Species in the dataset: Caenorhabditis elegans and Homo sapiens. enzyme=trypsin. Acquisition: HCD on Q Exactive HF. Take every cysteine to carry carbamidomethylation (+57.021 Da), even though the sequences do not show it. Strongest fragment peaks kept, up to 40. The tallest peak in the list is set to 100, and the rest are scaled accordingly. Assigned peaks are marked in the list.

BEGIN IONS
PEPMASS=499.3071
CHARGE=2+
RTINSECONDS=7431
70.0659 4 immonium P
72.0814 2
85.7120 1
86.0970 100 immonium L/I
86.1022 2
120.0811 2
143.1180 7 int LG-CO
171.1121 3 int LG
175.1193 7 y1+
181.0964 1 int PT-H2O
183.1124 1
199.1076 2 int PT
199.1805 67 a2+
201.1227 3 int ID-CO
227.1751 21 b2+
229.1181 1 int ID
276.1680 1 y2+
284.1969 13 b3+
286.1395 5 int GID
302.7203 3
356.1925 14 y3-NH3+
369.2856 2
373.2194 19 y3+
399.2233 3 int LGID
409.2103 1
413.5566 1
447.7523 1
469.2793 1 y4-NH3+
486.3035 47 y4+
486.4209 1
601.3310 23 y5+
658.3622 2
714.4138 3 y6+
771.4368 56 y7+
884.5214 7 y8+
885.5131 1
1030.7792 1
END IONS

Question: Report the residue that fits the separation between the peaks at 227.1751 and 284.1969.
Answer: The observed gap, 57.0218, agrees with the residue mass of glycine (G), 57.0215.

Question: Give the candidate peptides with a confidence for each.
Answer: LLGIDIPTR - 99%

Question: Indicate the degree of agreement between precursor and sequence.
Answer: The deviation from the calculated m/z of 499.3057 is +2.9 ppm.

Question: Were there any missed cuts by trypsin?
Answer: It has none.